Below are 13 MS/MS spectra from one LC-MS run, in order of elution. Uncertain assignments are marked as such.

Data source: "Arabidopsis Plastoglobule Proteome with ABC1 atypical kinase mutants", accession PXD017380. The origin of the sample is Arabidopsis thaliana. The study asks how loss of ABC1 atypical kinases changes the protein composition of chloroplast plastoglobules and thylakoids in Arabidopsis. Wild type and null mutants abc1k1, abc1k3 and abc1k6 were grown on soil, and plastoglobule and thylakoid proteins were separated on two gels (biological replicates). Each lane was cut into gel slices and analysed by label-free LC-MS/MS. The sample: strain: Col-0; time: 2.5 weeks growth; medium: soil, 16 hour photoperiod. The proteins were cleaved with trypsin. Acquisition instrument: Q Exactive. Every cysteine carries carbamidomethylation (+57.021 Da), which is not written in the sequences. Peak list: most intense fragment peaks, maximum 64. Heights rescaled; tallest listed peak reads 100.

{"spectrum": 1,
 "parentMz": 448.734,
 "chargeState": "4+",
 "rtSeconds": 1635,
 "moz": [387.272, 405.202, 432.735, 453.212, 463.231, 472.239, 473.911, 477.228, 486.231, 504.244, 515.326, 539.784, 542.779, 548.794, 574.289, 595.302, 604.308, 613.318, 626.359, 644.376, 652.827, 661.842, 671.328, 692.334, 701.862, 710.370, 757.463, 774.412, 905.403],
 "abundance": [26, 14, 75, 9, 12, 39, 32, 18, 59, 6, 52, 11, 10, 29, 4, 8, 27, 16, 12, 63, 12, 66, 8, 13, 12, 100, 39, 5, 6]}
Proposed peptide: M(ox)PKPPEDSHLEQIVR (99%)
Modified residues: oxidation on M1; Backbone bonds with an ion: 9 of 14; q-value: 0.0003; Stretches of unproven order: M1-P2, D7-H9, I13-R15
Explained peaks: [(710.37, "y12++"), (432.74, "p-CH4SO++++"), (661.84, "y11++"), (644.38, "y5+"), (515.33, "y4+"), (757.46, "y6+"), (473.91, "y12+++"), (548.79, "y9++"), (604.31, "y10-H2O++"), (387.27, "y3+"), (613.32, "y10++"), (701.86, "y12-NH3++"), (652.83, "y11-H2O++"), (626.36, "y5-H2O+"), (539.78, "y9-H2O++"), (453.21, "b4-NH3+"), (774.41, "y13++")]

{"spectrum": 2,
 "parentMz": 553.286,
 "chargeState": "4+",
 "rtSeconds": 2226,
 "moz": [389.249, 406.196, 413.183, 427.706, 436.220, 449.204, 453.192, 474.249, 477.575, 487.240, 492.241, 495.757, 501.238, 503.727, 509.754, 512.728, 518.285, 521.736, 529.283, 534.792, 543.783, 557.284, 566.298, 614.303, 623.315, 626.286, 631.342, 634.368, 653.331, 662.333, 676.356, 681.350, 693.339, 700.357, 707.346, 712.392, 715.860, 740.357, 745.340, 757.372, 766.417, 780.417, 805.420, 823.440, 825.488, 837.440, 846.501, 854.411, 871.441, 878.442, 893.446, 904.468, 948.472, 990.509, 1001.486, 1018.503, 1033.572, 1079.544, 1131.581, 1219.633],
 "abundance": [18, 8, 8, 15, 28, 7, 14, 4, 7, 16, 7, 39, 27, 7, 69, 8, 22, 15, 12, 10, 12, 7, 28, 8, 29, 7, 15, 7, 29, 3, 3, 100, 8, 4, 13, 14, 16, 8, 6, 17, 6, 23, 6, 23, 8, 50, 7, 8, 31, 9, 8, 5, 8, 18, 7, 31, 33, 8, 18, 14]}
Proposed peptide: KREDVENFINQGVYEIEK (99%)
Modified residues: none; Backbone bonds with an ion: 8 of 17; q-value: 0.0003; Protein: Serine protease SPPA, chloroplastic (SPPA, Q9C9C0); Protein positions: 302-319; Stretches of unproven order: K1-N7, E15-K18
Explained peaks: [(681.35, "y5+"), (509.75, "b8++"), (837.44, "y7+"), (1018.50, "b8+"), (623.32, "b10++"), (566.30, "b9++"), (436.22, "b7++"), (501.24, "b8-NH3++"), (780.42, "y6+"), (518.29, "y4+"), (1131.58, "b9+"), (990.51, "a8+"), (715.86, "b12++"), (427.71, "b7-NH3++"), (707.35, "b12-NH3++"), (1079.54, "y9+"), (854.41, "b7-NH3+"), (948.47, "y8-NH3+"), (740.36, "b6-NH3+"), (449.20, "internal GVYE"), (477.58, "b12+++"), (474.25, "y8-H2O++")]

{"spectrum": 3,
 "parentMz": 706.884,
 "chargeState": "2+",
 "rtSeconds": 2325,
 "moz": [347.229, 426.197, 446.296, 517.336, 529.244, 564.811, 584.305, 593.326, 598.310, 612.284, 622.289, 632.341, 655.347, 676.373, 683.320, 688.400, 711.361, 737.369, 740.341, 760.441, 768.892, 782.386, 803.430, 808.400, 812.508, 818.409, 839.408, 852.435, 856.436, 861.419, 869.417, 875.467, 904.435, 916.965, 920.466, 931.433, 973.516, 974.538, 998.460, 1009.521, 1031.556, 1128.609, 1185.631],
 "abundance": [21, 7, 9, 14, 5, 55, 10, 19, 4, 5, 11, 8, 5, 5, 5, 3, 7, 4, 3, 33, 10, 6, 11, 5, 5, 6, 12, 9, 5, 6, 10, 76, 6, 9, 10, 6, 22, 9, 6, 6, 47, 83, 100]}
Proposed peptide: NLGPGVDGWAVSLK (99%)
Modified residues: none; Backbone bonds with an ion: 9 of 13; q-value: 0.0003; Stretches of unproven order: N1-L2, G8-W9, S12-K14
Explained peaks: [(1185.63, "y12+"), (1128.61, "y11+"), (875.47, "y8+"), (564.81, "y11++"), (1031.56, "y10+"), (760.44, "y7+"), (347.23, "y3+"), (593.33, "y12++"), (517.34, "y5+"), (584.31, "y12-H2O++"), (974.54, "y9+"), (446.30, "y4+"), (426.20, "internal PGVDG"), (612.28, "internal PGVDGW")]

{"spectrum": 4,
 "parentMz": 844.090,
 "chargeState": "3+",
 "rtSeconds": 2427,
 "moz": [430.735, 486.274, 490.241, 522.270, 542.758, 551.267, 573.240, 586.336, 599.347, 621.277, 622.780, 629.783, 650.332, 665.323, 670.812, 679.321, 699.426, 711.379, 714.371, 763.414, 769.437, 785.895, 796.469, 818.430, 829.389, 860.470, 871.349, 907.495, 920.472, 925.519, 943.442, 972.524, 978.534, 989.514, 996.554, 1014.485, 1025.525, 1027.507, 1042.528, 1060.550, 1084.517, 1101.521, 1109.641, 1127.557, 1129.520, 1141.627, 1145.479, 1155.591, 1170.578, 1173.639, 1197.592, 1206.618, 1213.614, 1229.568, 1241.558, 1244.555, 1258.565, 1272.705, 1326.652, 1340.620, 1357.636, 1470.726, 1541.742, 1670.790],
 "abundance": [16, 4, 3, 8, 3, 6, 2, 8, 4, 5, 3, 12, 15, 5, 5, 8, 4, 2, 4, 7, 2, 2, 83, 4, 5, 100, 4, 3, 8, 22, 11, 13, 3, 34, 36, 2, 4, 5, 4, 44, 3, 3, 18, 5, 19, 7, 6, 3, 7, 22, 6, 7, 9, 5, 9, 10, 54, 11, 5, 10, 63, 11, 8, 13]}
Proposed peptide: LKEDLDDNWEVLAEPIQTVM(ox)R (99%)
Modified residues: oxidation on M20; Backbone bonds with an ion: 13 of 20; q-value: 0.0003; Stretches of unproven order: L1-L5, T18-R21
Explained peaks: [(860.47, "y7+"), (796.47, "y7-CH4SO+"), (1357.64, "b11+"), (1258.57, "b10+"), (1060.55, "y9+"), (996.55, "y9-CH4SO+"), (989.51, "y8+"), (1173.64, "y10+"), (925.52, "y8-CH4SO+"), (1129.52, "b9+"), (1109.64, "y10-CH4SO+"), (430.74, "y7++"), (650.33, "y5+"), (1670.79, "b14+"), (629.78, "b10++"), (1272.71, "y11+"), (943.44, "b8+"), (1470.73, "b12+"), (1340.62, "b11-NH3+"), (1541.74, "b13+"), (522.27, "y4+"), (679.32, "b11++"), (586.34, "y5-CH4SO+"), (763.41, "y6+"), (829.39, "b7+"), (670.81, "b11-NH3++"), (621.28, "b10-NH3++"), (1042.53, "y9-H2O+"), (714.37, "b6+"), (599.35, "b5+"), (1101.52, "a9+"), (785.90, "y13-NH3++"), (1014.49, "y17-NH3++")]

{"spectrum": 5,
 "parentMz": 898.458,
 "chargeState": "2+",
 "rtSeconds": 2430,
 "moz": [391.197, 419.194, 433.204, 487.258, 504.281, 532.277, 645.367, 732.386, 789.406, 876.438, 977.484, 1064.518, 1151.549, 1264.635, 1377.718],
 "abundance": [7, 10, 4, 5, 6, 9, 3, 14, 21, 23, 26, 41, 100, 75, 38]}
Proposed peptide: SM(ox)WRRSPSFILDER (60%)
Explained peaks: [(1151.55, "b9+"), (1264.64, "b10+"), (1377.72, "b11+"), (419.19, "y3+"), (532.28, "y4+"), (645.37, "y5+")]

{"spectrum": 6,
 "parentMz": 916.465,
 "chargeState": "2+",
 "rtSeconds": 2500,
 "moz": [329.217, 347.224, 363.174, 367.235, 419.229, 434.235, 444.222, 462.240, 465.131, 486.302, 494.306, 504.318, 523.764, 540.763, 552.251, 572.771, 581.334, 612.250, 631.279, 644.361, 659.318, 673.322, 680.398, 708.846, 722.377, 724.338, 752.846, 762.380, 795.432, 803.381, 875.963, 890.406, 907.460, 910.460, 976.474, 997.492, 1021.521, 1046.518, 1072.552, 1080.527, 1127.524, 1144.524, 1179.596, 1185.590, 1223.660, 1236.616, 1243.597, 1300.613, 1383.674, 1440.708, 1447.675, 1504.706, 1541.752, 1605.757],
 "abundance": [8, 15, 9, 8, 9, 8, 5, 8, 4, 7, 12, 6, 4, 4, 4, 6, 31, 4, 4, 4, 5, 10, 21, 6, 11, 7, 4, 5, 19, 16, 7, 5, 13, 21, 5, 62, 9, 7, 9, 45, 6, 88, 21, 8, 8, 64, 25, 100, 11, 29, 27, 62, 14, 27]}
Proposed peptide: LLTGFGVM(ox)SDDVSFLSK (99%)
Modified residues: oxidation on M8; Backbone bonds with an ion: 13 of 16; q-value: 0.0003; Stretches of unproven order: L15-K17
Explained peaks: [(1300.61, "y12+"), (1144.52, "y10+"), (1236.62, "y12-CH4SO+"), (1504.71, "y14+"), (997.49, "y9+"), (1080.53, "y10-CH4SO+"), (581.33, "y5+"), (1440.71, "y14-CH4SO+"), (1447.68, "y13+"), (1605.76, "y15+"), (1243.60, "y11+"), (1179.60, "y11-CH4SO+"), (680.40, "y6+"), (910.46, "y8+"), (795.43, "y7+"), (803.38, "y15++"), (347.22, "y3+"), (1541.75, "y15-CH4SO+"), (907.46, "p-H2O++"), (494.31, "y4+"), (419.23, "internal LTGF"), (329.22, "y3-H2O+"), (367.24, "b4-H2O+"), (724.34, "y13++"), (572.77, "y10++"), (465.13, "internal M(ox)SDD"), (752.85, "y14++"), (540.76, "y10-CH4SO++")]

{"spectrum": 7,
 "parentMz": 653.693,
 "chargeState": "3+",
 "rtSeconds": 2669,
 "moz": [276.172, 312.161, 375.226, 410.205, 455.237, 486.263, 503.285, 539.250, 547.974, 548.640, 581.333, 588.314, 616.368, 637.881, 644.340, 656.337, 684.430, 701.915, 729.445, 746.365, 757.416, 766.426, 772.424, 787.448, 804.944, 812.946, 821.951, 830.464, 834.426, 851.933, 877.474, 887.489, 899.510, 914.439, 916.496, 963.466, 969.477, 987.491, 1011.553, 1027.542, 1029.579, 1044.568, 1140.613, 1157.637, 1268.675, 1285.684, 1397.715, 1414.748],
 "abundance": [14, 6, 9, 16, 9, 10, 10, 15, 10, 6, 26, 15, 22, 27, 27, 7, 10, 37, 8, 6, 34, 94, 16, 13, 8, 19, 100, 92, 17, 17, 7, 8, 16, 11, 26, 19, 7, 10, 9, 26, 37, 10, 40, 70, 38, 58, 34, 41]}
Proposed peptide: EGIQEQLERFLLQEKV (99%)
Modified residues: none; Backbone bonds with an ion: 9 of 15; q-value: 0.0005; Protein: ATP synthase subunit alpha, chloroplastic (atpA, P56757); Protein positions: 492-507; Stretches of unproven order: E1-I3, E8-F10, E14-V16
Explained peaks: [(821.95, "y13-NH3++"), (766.43, "y12++"), (830.46, "y13++"), (701.92, "y11++"), (757.42, "y12-H2O++"), (637.88, "y10++"), (581.33, "y9++"), (616.37, "y5+"), (410.21, "b4-H2O+"), (539.25, "b5-H2O+"), (486.26, "y4-NH3+"), (503.29, "y4+"), (375.23, "y3+"), (729.45, "y6+")]

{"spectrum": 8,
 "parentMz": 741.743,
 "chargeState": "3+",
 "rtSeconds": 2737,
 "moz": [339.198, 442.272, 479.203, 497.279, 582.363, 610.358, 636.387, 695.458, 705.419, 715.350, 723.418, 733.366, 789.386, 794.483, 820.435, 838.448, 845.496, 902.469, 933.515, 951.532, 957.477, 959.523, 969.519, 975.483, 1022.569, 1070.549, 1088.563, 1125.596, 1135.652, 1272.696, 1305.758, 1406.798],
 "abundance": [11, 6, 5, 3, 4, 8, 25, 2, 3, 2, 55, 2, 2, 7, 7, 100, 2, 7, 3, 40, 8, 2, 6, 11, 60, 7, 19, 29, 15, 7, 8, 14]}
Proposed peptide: RVVDAEAPLAIVVPARGSSCR (60%)
Explained peaks: [(838.45, "b8+"), (1022.57, "b10+"), (951.53, "b9+"), (1088.56, "y10+"), (1135.65, "b11+"), (1070.55, "y10-H2O+"), (1272.70, "y12+"), (820.44, "b8-H2O+"), (933.52, "b9-H2O+")]

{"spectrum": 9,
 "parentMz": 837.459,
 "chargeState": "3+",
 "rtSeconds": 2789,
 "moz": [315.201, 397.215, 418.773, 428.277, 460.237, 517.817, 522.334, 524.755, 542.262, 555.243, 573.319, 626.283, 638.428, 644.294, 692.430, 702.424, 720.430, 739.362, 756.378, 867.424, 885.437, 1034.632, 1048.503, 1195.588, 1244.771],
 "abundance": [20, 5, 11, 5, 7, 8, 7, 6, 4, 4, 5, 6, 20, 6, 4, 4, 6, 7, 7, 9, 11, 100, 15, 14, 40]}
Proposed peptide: EGSAIDALGAYFAPIPTPTPIIPAK (90%)
Modified residues: none; Backbone bonds with an ion: 7 of 24; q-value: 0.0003; Stretches of unproven order: E1-A7, L8-A10, F12-A13, P14-I15, P16-T17, P18-T19, P20-K25
Explained peaks: [(1034.63, "y10+"), (1244.77, "y12+"), (638.43, "y6+"), (1048.50, "b11+"), (418.77, "y8++"), (885.44, "b10+"), (867.42, "b10-H2O+"), (517.82, "y10++"), (739.36, "b8-H2O+"), (522.33, "internal PTPII"), (626.28, "b7-H2O+"), (644.29, "b7+"), (555.24, "b6-H2O+")]

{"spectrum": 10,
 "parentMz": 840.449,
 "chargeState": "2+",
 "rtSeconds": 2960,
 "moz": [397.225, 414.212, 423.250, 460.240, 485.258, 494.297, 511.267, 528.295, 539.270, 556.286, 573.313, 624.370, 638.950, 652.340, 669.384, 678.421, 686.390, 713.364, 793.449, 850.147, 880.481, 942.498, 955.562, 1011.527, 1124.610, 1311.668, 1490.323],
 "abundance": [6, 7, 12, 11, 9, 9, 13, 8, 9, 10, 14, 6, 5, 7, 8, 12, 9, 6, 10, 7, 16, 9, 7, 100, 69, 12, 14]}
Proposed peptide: LAANWIMSDIAAYLK (90%)
Modified residues: none; Backbone bonds with an ion: 6 of 14; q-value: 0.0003; Protein: Glutamyl-tRNA(Gln) amidotransferase subunit B, chloroplastic/mitochondrial (GATB, Q9FV81); Protein positions: 413-427; Stretches of unproven order: L1-W5, I10-A11, A12-K15
Explained peaks: [(1011.53, "y9+"), (1124.61, "y10+"), (880.48, "y8+"), (678.42, "y6+"), (556.29, "b5+"), (793.45, "y7+"), (539.27, "b5-NH3+"), (494.30, "y4+"), (669.38, "b6+"), (528.30, "a5+"), (652.34, "b6-NH3+"), (414.21, "internal NWI"), (397.23, "y7++")]

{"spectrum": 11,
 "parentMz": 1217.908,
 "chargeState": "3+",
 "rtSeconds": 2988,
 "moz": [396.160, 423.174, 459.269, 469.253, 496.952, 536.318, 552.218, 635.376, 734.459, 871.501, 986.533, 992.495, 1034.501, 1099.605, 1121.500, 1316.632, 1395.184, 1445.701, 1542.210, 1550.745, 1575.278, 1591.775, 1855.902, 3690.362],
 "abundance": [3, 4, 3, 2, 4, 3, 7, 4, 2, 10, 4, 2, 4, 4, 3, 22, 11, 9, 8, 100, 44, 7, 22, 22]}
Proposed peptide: FQM(ox)EPNTGVTFDDVAGVDEAKQDFMEVVEFLK (90%)
Modified residues: oxidation on M3; Backbone bonds with an ion: 8 of 31; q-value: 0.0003; Stretches of unproven order: F1-M3, P5-V9, F11-A15, G16-E26, E29-K32
Explained peaks: [(1550.75, "y28++"), (1316.63, "y23++"), (1542.21, "y28-NH3++"), (552.22, "b4+"), (635.38, "y5+"), (423.17, "b3+"), (1121.50, "b10+"), (536.32, "y4+"), (992.50, "y17++"), (734.46, "y6+")]

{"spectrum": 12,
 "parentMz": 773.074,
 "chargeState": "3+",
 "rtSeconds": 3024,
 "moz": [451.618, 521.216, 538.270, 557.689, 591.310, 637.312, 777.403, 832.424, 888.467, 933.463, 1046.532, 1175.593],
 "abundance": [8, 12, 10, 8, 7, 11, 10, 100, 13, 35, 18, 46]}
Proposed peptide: EMLSLVENLLEITPTISSGDR (60%)
Explained peaks: [(832.42, "y8+"), (1175.59, "y11+"), (933.46, "y9+"), (1046.53, "y10+")]

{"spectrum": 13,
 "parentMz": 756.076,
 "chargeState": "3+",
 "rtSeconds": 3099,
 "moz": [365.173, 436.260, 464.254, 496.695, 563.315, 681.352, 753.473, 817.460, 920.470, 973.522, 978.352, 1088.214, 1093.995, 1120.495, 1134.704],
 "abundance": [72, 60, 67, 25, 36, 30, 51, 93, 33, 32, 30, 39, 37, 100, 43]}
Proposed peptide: (pyro)-QPVGVVGAITPWNFPLAM(ox)ITR (60%)
Explained peaks: [(817.46, "y7+"), (464.25, "b5+"), (563.32, "b6+"), (681.35, "y11++")]